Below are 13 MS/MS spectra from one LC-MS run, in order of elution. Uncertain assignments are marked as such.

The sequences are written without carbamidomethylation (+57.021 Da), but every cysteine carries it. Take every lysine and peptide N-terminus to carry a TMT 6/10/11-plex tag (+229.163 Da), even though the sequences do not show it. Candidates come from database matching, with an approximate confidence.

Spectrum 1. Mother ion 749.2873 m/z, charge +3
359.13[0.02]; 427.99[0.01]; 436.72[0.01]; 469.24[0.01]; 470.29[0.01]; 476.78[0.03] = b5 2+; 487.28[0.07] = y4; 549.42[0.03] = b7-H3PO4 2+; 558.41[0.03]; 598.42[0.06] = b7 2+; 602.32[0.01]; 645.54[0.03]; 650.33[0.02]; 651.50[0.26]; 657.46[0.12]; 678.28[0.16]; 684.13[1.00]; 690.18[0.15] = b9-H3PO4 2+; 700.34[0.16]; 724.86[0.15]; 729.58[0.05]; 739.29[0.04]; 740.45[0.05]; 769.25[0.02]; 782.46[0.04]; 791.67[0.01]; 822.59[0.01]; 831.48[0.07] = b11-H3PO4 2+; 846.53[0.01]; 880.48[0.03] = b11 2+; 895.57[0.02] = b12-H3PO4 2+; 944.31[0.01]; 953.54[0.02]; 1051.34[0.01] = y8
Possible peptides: {"RQRS[Phospho]DQDS[Phospho]DS[Phospho]DQPSR": "85%"}
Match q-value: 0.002
Species: Homo sapiens
Order not shown by the fragments: R1-D5, Q6-D7, S8-D11, Q12-R15

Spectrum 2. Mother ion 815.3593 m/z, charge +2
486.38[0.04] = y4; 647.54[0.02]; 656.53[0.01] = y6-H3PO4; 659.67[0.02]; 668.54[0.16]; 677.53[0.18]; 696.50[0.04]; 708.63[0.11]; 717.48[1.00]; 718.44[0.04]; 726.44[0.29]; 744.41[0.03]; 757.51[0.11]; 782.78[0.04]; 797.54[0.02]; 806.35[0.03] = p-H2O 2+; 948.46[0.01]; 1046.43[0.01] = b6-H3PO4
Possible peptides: {"S[Phospho]RS[Phospho]RTS[Phospho]PITR": "55%", "SRS[Phospho]RT[Phospho]S[Phospho]PITR": "10%", "S[Phospho]RSRT[Phospho]S[Phospho]PITR": "10%", "S[Phospho]RS[Phospho]RT[Phospho]SPITR": "5%"}
Species: Homo sapiens

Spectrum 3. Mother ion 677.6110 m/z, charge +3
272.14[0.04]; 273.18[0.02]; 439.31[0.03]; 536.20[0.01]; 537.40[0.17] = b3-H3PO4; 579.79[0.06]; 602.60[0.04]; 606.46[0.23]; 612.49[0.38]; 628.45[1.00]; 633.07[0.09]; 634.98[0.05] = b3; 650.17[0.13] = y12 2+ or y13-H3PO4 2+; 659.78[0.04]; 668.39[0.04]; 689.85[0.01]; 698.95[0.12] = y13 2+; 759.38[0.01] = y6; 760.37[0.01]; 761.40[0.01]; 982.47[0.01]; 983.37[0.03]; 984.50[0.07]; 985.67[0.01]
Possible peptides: {"S[Phospho]AS[Phospho]PPPATSSSSSS[Phospho]RR": "15%", "S[Phospho]AS[Phospho]PPPATSSSSS[Phospho]SRR": "10%", "S[Phospho]AS[Phospho]PPPATSSSS[Phospho]SSRR": "10%", "S[Phospho]AS[Phospho]PPPATSSS[Phospho]SSSRR": "10%"}

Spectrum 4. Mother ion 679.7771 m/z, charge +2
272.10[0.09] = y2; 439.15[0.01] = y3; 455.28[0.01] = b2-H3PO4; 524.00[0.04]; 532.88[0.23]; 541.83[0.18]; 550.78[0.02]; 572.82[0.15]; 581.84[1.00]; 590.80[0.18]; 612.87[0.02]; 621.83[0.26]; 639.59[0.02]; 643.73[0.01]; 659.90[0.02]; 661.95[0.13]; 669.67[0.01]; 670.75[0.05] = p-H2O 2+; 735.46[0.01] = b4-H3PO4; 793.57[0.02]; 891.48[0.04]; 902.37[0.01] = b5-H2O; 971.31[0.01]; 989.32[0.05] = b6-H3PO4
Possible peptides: {"S[Phospho]RS[Phospho]LSS[Phospho]PR": "70%", "S[Phospho]RSLS[Phospho]S[Phospho]PR": "10%", "S[Phospho]RS[Phospho]LS[Phospho]SPR": "5%"}
Species: Homo sapiens

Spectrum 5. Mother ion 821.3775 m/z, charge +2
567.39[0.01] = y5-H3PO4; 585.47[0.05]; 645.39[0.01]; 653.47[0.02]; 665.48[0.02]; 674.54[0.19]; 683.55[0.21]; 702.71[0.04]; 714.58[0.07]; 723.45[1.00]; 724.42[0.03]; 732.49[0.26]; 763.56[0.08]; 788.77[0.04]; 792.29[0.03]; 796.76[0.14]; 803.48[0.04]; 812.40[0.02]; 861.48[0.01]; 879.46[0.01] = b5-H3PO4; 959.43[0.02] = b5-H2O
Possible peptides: {"S[Phospho]RSRT[Phospho]PLIS[Phospho]R": "20%", "SRS[Phospho]RT[Phospho]PLIS[Phospho]R": "15%", "S[Phospho]RS[Phospho]RT[Phospho]PLISR": "15%", "S[Phospho]RS[Phospho]RTPLIS[Phospho]R": "5%"}

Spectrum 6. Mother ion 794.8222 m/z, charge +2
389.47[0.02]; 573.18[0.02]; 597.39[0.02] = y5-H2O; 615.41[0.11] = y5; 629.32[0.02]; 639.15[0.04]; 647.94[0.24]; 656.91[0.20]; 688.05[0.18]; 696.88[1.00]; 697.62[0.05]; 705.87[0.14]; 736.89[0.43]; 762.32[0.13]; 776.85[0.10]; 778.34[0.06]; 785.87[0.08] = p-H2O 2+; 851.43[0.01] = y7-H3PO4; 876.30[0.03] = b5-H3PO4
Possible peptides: {"S[Phospho]SRS[Phospho]S[Phospho]PELTR": "35%", "SS[Phospho]RS[Phospho]S[Phospho]PELTR": "35%", "S[Phospho]S[Phospho]RSS[Phospho]PELTR": "10%"}
Species: Homo sapiens

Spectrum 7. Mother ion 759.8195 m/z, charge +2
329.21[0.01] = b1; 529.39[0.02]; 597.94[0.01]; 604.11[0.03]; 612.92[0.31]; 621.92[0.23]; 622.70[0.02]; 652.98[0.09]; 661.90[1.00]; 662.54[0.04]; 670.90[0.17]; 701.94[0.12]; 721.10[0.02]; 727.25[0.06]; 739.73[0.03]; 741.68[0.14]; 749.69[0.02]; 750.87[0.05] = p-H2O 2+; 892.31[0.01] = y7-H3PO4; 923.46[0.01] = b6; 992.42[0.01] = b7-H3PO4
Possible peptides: {"VTVS[Phospho]RAS[Phospho]S[Phospho]SR": "35%", "VTVS[Phospho]RAS[Phospho]SS[Phospho]R": "35%", "VTVS[Phospho]RASS[Phospho]S[Phospho]R": "10%"}
Species: Homo sapiens

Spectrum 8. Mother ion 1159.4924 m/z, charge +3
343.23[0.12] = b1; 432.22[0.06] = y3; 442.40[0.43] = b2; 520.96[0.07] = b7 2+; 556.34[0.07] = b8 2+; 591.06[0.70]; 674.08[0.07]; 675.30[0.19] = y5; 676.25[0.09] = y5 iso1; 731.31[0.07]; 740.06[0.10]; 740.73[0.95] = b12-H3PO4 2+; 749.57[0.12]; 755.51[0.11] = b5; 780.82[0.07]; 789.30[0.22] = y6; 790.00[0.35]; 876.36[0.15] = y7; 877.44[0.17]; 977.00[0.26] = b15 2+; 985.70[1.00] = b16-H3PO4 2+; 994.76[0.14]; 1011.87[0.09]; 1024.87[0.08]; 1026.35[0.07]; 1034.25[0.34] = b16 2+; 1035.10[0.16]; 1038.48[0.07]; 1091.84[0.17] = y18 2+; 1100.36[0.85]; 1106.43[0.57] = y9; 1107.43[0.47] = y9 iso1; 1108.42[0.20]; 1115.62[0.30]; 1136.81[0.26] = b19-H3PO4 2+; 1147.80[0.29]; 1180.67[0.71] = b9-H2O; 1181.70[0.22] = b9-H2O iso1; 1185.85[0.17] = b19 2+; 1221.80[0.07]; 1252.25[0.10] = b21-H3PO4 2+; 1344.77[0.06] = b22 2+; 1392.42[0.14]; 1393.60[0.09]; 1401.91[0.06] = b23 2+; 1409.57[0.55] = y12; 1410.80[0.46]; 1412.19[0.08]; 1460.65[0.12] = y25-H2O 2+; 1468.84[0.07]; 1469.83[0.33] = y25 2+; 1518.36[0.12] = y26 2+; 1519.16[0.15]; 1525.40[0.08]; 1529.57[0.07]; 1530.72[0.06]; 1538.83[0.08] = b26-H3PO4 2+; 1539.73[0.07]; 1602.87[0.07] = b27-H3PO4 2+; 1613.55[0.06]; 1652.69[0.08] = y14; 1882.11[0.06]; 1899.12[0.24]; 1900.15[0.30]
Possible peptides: {"LVPSEREASPS[Phospho]N[Deamidated]SCQDSTDTESNNEEQR": "85%"}
Species: Homo sapiens
Order not shown by the fragments: S4-E5, R6-E7, S9-P10, S11-C14, S17-D19, T20-E21, N24-E25, E26-R28

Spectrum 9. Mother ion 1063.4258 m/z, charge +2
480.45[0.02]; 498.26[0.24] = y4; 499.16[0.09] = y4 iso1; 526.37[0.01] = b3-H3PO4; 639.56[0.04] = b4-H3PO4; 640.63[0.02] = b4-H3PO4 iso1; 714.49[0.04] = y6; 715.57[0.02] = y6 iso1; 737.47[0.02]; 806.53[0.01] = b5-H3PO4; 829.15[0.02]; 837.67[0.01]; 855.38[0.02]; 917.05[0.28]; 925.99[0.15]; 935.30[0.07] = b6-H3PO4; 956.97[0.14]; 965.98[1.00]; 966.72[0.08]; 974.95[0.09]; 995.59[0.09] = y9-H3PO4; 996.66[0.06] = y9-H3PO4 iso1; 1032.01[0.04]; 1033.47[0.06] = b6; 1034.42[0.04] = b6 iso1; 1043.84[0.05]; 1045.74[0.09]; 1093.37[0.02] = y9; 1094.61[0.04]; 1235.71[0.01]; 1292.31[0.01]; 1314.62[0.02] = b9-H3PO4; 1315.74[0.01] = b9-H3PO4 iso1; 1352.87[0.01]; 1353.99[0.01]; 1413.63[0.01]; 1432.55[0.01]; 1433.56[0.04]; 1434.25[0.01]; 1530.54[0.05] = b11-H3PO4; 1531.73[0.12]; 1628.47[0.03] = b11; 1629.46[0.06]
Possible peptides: {"RAS[Phospho]IS[Phospho]EPS[Phospho]DTDPEPR": "75%"}

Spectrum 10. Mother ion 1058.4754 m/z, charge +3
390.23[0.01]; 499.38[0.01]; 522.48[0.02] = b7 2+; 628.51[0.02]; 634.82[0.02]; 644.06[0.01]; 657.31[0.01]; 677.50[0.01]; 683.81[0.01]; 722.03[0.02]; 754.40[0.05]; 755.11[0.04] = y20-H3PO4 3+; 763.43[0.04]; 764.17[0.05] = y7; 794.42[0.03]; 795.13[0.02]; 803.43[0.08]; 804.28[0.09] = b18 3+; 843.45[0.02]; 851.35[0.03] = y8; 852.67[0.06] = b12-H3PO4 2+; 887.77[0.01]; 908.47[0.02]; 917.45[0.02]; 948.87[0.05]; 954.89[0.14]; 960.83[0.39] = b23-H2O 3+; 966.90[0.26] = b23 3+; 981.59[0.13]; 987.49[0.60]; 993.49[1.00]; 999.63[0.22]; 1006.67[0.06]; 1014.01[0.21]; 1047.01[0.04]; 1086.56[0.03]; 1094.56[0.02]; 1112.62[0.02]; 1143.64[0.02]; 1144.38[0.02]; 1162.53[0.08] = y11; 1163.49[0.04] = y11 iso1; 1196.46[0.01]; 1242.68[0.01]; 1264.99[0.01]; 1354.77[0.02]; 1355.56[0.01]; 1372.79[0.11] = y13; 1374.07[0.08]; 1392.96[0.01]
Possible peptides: {"LREQGTES[Phospho]RS[Phospho]ST[Phospho]PLPTISSSAENTR": "15%", "LREQGT[Phospho]ESRS[Phospho]ST[Phospho]PLPTISSSAENTR": "10%", "LREQGTES[Phospho]RSS[Phospho]T[Phospho]PLPTISSSAENTR": "10%", "LREQGTES[Phospho]RSST[Phospho]PLPT[Phospho]ISSSAENTR": "5%"}

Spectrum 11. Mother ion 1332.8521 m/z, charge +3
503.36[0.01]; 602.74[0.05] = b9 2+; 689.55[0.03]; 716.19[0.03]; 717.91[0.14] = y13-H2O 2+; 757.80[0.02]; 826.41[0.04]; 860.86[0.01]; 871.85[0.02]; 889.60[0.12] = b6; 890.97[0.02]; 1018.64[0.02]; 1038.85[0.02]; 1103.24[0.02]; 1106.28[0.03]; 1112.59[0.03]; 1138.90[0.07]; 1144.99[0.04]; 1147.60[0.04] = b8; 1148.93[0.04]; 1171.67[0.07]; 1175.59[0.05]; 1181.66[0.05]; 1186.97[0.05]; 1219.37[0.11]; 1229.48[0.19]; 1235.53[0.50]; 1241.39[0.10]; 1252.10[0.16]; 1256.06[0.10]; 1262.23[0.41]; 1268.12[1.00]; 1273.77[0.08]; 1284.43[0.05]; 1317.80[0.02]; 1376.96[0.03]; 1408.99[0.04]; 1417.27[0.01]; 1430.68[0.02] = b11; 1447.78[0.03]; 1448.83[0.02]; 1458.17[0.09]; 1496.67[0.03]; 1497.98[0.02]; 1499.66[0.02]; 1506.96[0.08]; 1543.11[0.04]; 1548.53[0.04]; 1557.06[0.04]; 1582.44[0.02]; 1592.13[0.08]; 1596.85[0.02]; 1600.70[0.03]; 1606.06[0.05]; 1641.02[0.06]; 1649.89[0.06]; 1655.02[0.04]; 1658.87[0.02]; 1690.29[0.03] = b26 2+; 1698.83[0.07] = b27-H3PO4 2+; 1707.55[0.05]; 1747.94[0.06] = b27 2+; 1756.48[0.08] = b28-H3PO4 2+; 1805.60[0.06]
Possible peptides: {"TRDDGDEEGLLT[Phospho]HS[Phospho]EEELEHS[Phospho]QDTDADDGALQ": "35%", "TRDDGDEEGLLT[Phospho]HS[Phospho]EEELEHSQDT[Phospho]DADDGALQ": "25%", "TRDDGDEEGLLTHS[Phospho]EEELEHS[Phospho]QDT[Phospho]DADDGALQ": "15%", "TRDDGDEEGLLT[Phospho]HSEEELEHS[Phospho]QDT[Phospho]DADDGALQ": "15%"}
Species: Homo sapiens

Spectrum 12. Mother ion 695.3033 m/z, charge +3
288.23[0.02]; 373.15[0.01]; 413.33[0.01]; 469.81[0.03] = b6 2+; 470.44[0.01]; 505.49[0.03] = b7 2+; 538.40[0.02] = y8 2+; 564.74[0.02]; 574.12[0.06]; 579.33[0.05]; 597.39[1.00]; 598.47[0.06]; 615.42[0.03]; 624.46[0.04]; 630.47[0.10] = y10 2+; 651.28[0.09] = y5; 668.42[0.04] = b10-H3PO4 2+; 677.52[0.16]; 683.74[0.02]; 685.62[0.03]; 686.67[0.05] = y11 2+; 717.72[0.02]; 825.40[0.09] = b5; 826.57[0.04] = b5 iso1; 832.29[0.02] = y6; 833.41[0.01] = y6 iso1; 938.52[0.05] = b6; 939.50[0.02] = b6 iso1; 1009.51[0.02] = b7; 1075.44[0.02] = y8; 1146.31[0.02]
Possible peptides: {"TDS[Phospho]VIIADQT[Phospho]PT[Phospho]PTR": "55%", "T[Phospho]DSVIIADQT[Phospho]PT[Phospho]PTR": "35%"}
Species: Homo sapiens

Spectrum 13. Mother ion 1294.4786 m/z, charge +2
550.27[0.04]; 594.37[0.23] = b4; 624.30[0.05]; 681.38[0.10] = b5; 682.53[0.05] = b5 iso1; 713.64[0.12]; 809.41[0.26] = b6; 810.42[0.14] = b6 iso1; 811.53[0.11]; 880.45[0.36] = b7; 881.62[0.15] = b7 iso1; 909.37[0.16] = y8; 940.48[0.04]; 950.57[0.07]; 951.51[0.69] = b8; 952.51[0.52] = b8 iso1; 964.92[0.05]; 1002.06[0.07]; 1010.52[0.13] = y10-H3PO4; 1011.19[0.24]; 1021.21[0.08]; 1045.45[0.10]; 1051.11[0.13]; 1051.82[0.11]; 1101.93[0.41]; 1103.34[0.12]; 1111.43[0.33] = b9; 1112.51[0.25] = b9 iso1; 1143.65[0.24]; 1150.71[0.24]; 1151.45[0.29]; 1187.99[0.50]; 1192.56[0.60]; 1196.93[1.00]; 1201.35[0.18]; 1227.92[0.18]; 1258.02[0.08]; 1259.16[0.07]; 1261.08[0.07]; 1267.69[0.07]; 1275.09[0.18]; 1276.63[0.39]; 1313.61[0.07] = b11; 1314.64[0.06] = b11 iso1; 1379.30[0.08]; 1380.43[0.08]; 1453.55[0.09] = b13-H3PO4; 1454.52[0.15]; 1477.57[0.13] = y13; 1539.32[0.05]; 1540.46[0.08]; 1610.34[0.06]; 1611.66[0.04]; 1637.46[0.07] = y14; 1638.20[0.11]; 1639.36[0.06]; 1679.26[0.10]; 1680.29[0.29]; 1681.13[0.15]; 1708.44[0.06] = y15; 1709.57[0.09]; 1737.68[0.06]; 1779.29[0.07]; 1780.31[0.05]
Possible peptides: {"GGSYSQAACSDS[Phospho]AQGS[Phospho]DVSLT[Phospho]A": "25%", "GGSYSQAACSDS[Phospho]AQGS[Phospho]DVS[Phospho]LTA": "20%", "GGSYSQAACSDS[Phospho]AQGSDVS[Phospho]LT[Phospho]A": "20%"}

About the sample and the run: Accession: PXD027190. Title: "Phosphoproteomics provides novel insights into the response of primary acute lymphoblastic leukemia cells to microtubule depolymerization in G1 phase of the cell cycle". The analysed material came from Homo sapiens. Sample details: strain: ALL-5 primary acute lymphoblastic leukemia cells; material: cells (G1 phase, elutriated); health: acute lymphoblastic leukemia; medium: Iscove's Modified Dulbecco's Medium with supplements; extract: phosphopeptide enriched (TiO2 and Fe-NTA). Proteolysis: trypsin. The data come from Orbitrap Fusion Lumos. The fragment scans are low resolution (about ±0.5 m/z).